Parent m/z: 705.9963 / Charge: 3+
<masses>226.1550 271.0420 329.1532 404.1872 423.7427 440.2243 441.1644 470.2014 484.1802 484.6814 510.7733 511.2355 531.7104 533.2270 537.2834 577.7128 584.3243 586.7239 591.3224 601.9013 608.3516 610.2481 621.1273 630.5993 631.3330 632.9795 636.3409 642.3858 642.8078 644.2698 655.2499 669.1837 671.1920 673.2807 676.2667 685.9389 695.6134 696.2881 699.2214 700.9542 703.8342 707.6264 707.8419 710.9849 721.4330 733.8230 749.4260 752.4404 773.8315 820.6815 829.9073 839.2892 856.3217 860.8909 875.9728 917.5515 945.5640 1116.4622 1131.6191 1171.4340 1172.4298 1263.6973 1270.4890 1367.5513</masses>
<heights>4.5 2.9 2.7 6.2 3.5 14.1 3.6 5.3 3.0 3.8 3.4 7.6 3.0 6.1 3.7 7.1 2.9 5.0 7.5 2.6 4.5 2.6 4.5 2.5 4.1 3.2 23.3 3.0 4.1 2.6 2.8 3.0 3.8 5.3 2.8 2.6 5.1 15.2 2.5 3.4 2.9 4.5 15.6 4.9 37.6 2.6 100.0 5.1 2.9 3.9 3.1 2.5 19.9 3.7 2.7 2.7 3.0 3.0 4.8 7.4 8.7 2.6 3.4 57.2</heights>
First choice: RPGEPVIPVGEEC(+57.02)YEGDGR
Probability correct: 0.99
Other contenders: nothing close
Modifications: carbamidomethylation on C13
Formula: C89H138N26O32S
Intensity explained: 68%
Cleavages seen: 11 of 18
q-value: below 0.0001
Observed mass: 2114.967 Da
Order not fixed by the main ion series: R1-E4, G10-E11, G16-R19
Assignments: 404.19 [y4] | 533.23 [y5 +E] | 696.29 [y6 +Y] | 856.32 [y7 +C(+57.02)] | 1171.43 [y10 +GEE] | 1270.49 [y11 +V] | 1367.55 [y12 +P] | 440.22 [b4] | 537.28 [b5 +P] | 636.34 [b6 +V] | 749.43 [b7 +I] | 423.74 [b8(2+) +P] | 945.56 [b9 +V] | 1131.62 [b11 +GE] | 329.15 [y3-H2O] | 839.29 [y7-NH3] | 484.18 [y8-H2O(2+)] | 484.68 [y8-NH3(2+)] | 577.71 [y10-NH3(2+)] | 608.35 [a6] | 721.43 [a7] | 917.55 [a9] | 1172.43 [y10 isotope]

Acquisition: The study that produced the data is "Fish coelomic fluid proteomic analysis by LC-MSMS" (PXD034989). Proteins were cut into peptides with trypsin. Spectra were acquired on timsTOF Pro.